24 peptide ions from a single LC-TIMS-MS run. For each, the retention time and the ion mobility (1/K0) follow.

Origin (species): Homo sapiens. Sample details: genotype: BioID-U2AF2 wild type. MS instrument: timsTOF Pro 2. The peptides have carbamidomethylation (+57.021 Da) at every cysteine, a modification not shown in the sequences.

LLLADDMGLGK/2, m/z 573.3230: 72.8 min, 1/K0 0.925
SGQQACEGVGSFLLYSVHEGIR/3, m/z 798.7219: 81.3 min, 1/K0 1.081
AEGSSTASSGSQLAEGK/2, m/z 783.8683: 29.1 min, 1/K0 1.039
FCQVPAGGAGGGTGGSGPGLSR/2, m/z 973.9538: 47.9 min, 1/K0 1.138
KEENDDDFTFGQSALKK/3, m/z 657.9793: 47.8 min, 1/K0 0.956
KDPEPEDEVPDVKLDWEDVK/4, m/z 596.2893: 71.4 min, 1/K0 0.893
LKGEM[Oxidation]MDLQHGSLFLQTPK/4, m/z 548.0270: 62.5 min, 1/K0 0.854
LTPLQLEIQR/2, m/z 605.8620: 66.8 min, 1/K0 0.934
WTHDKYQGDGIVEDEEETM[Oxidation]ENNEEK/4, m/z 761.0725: 46.2 min, 1/K0 1.007
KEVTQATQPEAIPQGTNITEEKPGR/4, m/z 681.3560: 46.5 min, 1/K0 0.978
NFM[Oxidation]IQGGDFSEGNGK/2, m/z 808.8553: 56.0 min, 1/K0 1.050
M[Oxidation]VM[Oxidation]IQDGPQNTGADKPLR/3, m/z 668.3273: 41.4 min, 1/K0 0.938
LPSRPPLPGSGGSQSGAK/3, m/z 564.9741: 40.8 min, 1/K0 0.867
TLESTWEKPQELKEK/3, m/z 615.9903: 44.0 min, 1/K0 0.906
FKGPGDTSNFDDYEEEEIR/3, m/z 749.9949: 60.1 min, 1/K0 0.985
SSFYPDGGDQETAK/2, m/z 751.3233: 41.4 min, 1/K0 1.039
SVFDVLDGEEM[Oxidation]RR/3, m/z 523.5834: 66.5 min, 1/K0 0.840
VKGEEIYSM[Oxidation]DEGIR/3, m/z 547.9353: 41.7 min, 1/K0 0.859
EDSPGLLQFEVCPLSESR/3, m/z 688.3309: 85.8 min, 1/K0 0.892
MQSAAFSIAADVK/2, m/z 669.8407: 63.0 min, 1/K0 1.006
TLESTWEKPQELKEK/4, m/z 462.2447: 44.1 min, 1/K0 0.834
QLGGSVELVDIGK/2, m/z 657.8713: 67.1 min, 1/K0 0.973
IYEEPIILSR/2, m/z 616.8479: 64.8 min, 1/K0 0.945
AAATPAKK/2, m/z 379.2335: 10.3 min, 1/K0 0.761